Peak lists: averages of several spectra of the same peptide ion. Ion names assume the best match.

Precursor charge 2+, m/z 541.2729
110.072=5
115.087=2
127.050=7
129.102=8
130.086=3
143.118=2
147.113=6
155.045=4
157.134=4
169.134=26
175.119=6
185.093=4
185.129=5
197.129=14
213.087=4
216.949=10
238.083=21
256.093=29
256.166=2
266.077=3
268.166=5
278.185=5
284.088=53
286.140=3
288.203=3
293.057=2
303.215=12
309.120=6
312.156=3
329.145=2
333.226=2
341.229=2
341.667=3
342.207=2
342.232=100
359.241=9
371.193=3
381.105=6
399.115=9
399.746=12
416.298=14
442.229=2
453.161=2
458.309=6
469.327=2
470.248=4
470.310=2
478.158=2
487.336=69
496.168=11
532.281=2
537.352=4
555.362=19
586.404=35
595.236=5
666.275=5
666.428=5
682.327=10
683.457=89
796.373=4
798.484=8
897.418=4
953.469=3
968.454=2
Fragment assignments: 110.07: imm(H); 157.13: a2; 175.12: y1; 185.13: b2; 268.17: b3-H2O; 341.67: y6^2; 470.25: y4; 682.33: y6; 796.37: y7; 897.42: y8; 968.45: y9
Best hit: IATNPDTHGR
Conf.: probable, 90%
Mods: none; Calculated mass: 1080.5312 Da; Matched intensity: 7%; Protein match: Ribonucleotide monophosphatase NagD (nagD, P0AF24); Species: Escherichia coli

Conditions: The sample material stems from Escherichia coli. Ion dissociation was performed by HCD.